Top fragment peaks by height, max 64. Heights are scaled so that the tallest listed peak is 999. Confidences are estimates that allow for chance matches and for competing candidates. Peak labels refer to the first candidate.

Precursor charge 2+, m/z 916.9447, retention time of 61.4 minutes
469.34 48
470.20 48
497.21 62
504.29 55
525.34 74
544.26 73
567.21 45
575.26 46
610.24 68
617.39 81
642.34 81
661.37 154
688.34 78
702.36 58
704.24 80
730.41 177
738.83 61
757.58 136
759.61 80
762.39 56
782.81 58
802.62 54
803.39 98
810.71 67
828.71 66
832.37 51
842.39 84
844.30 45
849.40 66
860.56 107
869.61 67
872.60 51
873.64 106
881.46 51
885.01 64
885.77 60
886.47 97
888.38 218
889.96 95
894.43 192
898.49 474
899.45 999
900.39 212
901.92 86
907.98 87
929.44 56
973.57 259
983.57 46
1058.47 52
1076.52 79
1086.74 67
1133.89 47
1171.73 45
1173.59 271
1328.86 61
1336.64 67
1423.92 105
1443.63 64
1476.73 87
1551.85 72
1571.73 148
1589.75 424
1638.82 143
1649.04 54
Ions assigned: 757.58 [y7] | 886.47 [y8 +E] | 973.57 [y9 +S] | 1086.74 [y10 +L] | 1173.59 [y11 +S] | 1336.64 [y12 +Y] | 1423.92 [y13 +S] | 1551.85 [y14 +Q] | 1638.82 [y15 +S] | 497.21 [b4] | 860.56 [b7 +YSL] | 1076.52 [b9 +SE] | 1476.73 [b13] | 1589.75 [b14 +L] | 869.61 [y8-NH3] | 642.34 [b5-H2O] | 730.41 [b6-NH3] | 842.39 [b7-H2O] | 929.44 [b8-H2O] | 1058.47 [b9-H2O] | 1571.73 [b14-H2O] | 469.34 [a4] | 832.37 [a7] | 907.98 [prec-H2O^2]
ID: (+57.02)-HSQSYSLSEGSQQLPK 65% or H(+57.02)SQSYSLSEGSQQLPK 25%
These differ only in where the modification sits.
Precursor neutral mass: 1831.875 Da

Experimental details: Species: Canis lupus familiaris. The study asks how the exocyst subunit Exoc5, needed for ciliogenesis, affects the number and protein content of extracellular vesicles released by kidney tubule (MDCK) cells. Vesicles from control, Exoc5 knockdown and EXOC5 overexpressing MDCK cells, each in triplicate, were analysed by shotgun proteomics. EVs from conditioned medium isolated by differential ultracentrifugation (143,000 x g); reduced, alkylated, trypsin-digested with deoxycholate, Strata-X cleanup; nano-LC C18 5–50% acetonitrile gradient on Orbitrap Elite. Experimental condition: strain: MDCK; material: extracellular vesicles from conditioned medium; medium: MEM with 5% exosome-depleted FBS; extract: ultracentrifugation pellet, tryptic digest. Digestion of the proteins employed trypsin. Spectra were acquired on LTQ Orbitrap Elite. Fragment masses are of low resolution, good to about 0.5 m/z.